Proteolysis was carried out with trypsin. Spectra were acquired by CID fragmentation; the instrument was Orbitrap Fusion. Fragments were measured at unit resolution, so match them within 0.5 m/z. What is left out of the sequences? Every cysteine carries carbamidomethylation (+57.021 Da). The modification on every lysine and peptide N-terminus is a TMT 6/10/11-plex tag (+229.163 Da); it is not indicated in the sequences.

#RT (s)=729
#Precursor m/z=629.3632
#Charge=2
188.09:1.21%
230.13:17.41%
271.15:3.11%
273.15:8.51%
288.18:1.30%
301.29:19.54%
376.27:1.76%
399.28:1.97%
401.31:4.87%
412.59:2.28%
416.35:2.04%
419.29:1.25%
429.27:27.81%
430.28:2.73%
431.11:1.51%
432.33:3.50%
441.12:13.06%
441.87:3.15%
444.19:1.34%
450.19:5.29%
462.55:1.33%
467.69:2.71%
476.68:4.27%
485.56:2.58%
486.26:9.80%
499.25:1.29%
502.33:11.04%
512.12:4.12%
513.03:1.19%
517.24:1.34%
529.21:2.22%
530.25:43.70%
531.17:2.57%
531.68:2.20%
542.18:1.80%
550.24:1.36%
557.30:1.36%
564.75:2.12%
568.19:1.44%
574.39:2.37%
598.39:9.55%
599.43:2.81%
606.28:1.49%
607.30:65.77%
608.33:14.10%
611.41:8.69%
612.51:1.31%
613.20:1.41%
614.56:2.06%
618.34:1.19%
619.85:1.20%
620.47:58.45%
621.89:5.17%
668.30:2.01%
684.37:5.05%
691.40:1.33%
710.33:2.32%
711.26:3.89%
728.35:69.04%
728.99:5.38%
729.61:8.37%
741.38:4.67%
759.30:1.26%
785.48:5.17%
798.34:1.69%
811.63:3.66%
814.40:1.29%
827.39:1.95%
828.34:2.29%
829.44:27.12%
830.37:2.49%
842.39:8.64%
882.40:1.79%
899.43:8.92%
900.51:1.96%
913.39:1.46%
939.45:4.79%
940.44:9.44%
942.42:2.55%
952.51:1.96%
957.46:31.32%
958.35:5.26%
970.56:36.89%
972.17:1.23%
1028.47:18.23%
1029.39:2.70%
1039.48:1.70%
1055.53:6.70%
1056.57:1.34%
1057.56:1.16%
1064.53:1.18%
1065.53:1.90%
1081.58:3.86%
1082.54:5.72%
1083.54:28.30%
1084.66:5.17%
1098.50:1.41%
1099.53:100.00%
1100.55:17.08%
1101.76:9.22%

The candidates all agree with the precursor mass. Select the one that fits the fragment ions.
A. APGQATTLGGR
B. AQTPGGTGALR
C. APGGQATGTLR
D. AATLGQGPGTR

B, that is, AQTPGGTGALR.

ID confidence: secure
Fragment matches:
mz,ion
728.35,y8
620.47,p-H2O^2
530.25,b3
970.56,b9
957.46,y10
1083.54,b10
429.27,b2
829.44,y9
301.29,b1
502.33,a3
940.44,y10-NH3
899.43,b8
842.39,b7
273.15,a1
1055.53,a10
958.35,y10 13C
1084.66,b10 13C
684.37,b5
401.31,a2
939.45,y10-H2O
741.38,b6
711.26,y8-NH3
271.15,y2-NH3
430.28,b2 13C
531.17,b3 13C
830.37,y9 13C
574.39,y6
710.33,y8-H2O
416.35,y4
900.51,b8 13C